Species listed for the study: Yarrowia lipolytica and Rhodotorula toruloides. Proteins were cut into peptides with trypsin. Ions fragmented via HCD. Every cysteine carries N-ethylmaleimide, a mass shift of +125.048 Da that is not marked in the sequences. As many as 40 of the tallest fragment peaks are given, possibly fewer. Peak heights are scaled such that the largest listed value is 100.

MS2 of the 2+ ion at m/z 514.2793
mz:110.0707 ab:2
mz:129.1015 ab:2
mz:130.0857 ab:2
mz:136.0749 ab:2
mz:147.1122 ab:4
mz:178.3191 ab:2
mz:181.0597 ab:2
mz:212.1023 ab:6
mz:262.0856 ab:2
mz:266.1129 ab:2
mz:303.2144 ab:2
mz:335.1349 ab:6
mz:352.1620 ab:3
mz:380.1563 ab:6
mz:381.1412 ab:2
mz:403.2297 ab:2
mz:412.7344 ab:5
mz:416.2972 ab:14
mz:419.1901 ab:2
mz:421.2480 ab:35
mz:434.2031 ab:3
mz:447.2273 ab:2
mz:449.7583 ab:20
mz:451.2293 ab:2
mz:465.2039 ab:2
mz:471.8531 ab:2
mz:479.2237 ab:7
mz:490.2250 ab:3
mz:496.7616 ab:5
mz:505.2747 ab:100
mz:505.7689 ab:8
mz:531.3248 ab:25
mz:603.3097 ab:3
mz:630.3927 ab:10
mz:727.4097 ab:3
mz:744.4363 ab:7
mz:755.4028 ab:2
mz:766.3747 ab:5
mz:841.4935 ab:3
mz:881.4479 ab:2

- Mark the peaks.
  147.1122 y1 +K; 303.2144 y2 +R; 416.2972 y3 +L; 531.3248 y4 +D; 630.3927 y5 +V; 744.4363 y6 +N; 841.4935 y7 +P; 421.2480 y7(2+); 449.7583 y8(2+) +G; 881.4479 b8; 129.1015 y1-H2O; 130.0857 y1-NH3; 727.4097 y6-NH3; 412.7344 y7-NH3(2+); 266.1129 b3-H2O; 380.1563 b4-H2O; 381.1412 b4-NH3; 479.2237 b5-H2O; 505.2747 precursor-H2O(2+); 505.7689 precursor-NH3(2+); 212.1023 int. PN

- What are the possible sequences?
  EGPNVDLRK
ID confidence: secure, 99%